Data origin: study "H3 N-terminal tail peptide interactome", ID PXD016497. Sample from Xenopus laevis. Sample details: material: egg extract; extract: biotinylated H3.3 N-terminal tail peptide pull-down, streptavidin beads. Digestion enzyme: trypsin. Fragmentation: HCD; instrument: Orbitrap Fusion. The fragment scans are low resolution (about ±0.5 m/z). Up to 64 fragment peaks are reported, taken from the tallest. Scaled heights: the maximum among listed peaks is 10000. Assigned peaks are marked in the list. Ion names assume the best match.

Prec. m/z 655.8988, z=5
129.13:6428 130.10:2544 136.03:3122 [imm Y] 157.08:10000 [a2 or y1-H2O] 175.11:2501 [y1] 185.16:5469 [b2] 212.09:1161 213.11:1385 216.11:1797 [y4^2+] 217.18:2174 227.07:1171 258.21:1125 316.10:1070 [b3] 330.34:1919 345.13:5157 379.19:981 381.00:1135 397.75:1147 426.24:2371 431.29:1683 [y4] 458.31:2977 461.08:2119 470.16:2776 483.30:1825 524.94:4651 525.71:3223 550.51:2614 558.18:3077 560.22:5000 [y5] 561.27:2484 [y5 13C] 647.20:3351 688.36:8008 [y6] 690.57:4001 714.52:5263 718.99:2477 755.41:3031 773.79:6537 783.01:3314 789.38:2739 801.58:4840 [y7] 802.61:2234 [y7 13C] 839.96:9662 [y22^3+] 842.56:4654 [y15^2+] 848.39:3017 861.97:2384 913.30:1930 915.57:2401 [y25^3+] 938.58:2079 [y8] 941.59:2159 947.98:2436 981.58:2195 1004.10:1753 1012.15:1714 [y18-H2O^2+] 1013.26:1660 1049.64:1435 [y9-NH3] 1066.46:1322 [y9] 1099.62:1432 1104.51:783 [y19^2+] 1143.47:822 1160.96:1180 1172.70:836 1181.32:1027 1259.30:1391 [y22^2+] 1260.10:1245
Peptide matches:
* AIMSEAGVPVIEGYHGDDQSDQHLKEQAGR plus a calcium ion in place of two protons (+37.947 Da), site not determined (90%)
Neutral mass: 3274.458 Da